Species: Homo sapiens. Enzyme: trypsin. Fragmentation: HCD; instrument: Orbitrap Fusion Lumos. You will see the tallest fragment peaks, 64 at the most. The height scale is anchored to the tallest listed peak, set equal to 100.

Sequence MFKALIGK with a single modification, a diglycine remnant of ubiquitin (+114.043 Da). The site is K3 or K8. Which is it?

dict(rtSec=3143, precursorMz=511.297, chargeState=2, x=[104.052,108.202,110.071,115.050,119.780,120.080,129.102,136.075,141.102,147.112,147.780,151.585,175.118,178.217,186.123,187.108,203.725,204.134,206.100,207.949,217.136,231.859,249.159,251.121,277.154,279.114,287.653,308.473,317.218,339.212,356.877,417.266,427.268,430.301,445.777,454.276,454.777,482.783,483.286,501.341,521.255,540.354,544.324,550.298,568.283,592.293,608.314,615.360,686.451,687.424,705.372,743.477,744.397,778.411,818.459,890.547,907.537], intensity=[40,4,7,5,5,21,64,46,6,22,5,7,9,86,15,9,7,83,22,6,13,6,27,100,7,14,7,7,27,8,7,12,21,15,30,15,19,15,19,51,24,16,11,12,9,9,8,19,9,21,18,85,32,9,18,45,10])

K3 is the modified position, so the peptide reads MFK(+114.04)ALIGK. K3 fits y2 at 204.134, y3 at 317.218 and y5 at 501.341; the alternative, K8, fails to.

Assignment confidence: 0.99
Peak labels:
y1 147.112
y2 204.134
y3 317.218
y4 430.301
y5 501.341
y6 743.477
y7 890.547
y7²⁺ 445.777
b2 279.114
b3 521.255
b4 592.293
b5 705.372
b6 818.459
y1-H2O 129.102
y2-H2O 186.123
y2-NH3 187.108
a2 251.121
K(+114.04)AL internal 427.268
K(+114.04)ALI internal 540.354
imm. M 104.052
imm. F 120.080